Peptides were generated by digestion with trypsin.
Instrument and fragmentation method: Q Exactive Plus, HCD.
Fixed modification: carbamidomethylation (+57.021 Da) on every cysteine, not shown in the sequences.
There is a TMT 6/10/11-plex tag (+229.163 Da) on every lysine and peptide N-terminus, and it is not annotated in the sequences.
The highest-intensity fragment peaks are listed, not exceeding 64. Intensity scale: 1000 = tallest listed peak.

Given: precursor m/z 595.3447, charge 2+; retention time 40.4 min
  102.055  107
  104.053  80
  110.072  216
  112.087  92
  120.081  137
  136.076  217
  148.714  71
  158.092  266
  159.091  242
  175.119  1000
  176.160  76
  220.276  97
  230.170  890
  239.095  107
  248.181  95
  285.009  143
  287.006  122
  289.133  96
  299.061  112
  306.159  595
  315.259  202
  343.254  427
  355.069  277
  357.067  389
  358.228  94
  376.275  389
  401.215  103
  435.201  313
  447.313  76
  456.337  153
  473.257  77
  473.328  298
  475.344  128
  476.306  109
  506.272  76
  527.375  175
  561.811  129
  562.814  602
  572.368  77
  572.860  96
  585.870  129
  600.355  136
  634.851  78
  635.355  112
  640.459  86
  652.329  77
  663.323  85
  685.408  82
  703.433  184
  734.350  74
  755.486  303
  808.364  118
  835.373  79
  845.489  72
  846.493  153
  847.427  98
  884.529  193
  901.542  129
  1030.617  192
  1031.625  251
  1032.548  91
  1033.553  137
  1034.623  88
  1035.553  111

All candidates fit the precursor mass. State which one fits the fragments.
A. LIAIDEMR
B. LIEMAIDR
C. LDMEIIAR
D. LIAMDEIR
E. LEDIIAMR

The answer is LIAIDEMR, option A. Matching b and y ions: 11 for A, 5 for B, 3 for C, 7 for D and 5 for E.

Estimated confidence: almost certain, 99%
Peaks accounted for:
175.119 y1
306.159 y2
435.201 y3
734.350 y6
847.427 y7
343.254 b1
456.337 b2
527.375 b3
640.459 b4
755.486 b5
884.529 b6
158.092 y1-NH3
289.133 y2-NH3
315.259 a1
102.055 imm(E)
104.053 imm(M)
112.087 imm(R-NH3)
230.170 whole tag